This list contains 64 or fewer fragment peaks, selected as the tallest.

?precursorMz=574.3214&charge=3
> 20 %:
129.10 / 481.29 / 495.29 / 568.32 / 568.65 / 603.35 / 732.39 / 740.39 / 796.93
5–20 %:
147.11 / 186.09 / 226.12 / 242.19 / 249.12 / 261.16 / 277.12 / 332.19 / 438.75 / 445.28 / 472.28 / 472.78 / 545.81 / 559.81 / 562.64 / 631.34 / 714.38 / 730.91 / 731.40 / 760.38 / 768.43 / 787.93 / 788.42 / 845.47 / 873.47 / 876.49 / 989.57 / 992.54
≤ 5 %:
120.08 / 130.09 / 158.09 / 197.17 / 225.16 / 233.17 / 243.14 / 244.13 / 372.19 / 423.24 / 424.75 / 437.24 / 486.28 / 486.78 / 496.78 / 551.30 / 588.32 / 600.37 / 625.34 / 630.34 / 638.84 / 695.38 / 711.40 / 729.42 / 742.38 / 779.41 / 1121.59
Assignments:
120.08,imm(F)
129.10,y1-H2O
130.09,y1-NH3
147.11,y1
158.09,int(AN-CO)
186.09,int(AN)
225.16,b2-NH3
242.19,b2
243.14,int(IE)
244.13,y2-NH3
249.12,int(EF-CO)
261.16,y2
277.12,int(EF)
332.19,y3
423.24,y8++
438.75,b7++
445.28,y4
472.28,b4
486.28,b8-H2O++
486.78,b8-NH3++
495.29,b8++
496.78,y9++
551.30,b9-NH3++
559.81,b9++
568.32,prec-H2O+++
568.65,prec-NH3+++
588.32,b10++
600.37,b5
603.35,y6
625.34,y11++
630.34,b11-NH3++
638.84,b11++
695.38,b12++
711.40,b6-H2O
714.38,y7-H2O
729.42,b6
730.91,b13++
732.39,y7
740.39,y13++
779.41,b14-NH3++
787.93,b14++
788.42,y14-NH3++
796.93,y14++
845.47,y8
876.49,b7
989.57,b8
992.54,y9
1121.59,y10
Proposed sequence: KLTEKEFIEGTLANK
Reliability: 99%
Runners-up: -
Mods: none; Molecular formula: C77H129N19O25; Precursor error: +1.0 ppm; Intensity explained: 84%; Cleavages seen: 13 of 14; From protein: Recoverin (RCVRN, P35243); Protein positions: 166-180; Protein's organism: Homo sapiens; Neutral mass: 1719.942 Da; Order not shown by the fragments: T3-E4

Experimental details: Species: Homo sapiens. Precursor fragmentation: HCD.